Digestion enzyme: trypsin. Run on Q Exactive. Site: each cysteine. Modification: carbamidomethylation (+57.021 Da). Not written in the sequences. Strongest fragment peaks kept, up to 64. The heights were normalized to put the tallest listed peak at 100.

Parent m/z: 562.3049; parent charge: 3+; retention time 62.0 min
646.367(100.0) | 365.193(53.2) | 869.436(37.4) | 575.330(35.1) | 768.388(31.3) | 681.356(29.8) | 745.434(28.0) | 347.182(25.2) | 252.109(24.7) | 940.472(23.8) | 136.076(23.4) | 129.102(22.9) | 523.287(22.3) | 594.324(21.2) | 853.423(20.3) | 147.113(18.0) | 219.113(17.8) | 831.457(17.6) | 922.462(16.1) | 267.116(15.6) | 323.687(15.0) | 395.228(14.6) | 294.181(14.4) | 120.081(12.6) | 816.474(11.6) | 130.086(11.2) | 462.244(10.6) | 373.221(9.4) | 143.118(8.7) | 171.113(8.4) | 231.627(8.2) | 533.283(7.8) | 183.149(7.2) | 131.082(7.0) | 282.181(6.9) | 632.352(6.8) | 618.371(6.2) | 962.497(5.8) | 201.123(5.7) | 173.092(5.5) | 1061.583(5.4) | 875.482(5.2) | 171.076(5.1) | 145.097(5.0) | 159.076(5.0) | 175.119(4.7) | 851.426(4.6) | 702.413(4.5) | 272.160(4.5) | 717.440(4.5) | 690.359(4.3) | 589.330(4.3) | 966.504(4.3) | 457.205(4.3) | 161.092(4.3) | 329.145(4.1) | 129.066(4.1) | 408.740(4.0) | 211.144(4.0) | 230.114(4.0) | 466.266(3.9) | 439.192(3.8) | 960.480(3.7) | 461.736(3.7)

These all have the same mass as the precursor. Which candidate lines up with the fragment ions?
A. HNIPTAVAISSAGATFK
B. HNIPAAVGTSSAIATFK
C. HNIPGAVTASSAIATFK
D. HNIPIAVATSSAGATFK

Option D: HNIPIAVATSSAGATFK. b and y ions matched to peaks: 12 for A, 9 for B, 8 for C and 21 for D.

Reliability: 0.99
Assigned peaks: {"imm F": 120.081, "int(AG)": 129.066, "y1-H2O": 129.102, "y1-NH3": 130.086, "int(SA-CO)": 131.082, "int(AV-CO)": 143.118, "int(AT-CO)": 145.097, "y1": 147.113, "int(SA)": 159.076, "int(AV)": 171.113, "int(AT)": 173.092, "int(IP-CO)": 183.149, "int(IP)": 211.144, "int(GAT)": 230.114, "b4²⁺": 231.627, "b2": 252.109, "int(VAT)": 272.160, "int(PIA)": 282.181, "y2": 294.181, "b6²⁺": 323.687, "b3-H2O": 347.182, "b3": 365.193, "b7²⁺": 373.221, "y3": 395.228, "b8²⁺": 408.740, "y10-H2O²⁺": 461.736, "b4": 462.244, "y4": 466.266, "y5": 523.287, "b5": 575.330, "y6": 594.324, "a6": 618.371, "b6": 646.367, "y7": 681.356, "a7": 717.440, "b7": 745.434, "y8": 768.388, "b8": 816.474, "y9-H2O": 851.426, "y9": 869.436, "y10-H2O": 922.462, "y10": 940.472}
Probable co-eluting peptide: YMELNLSQK, 2+, precursor 563.28. Ions: y5 589.330, y6 702.413, y7 831.457, y8 962.497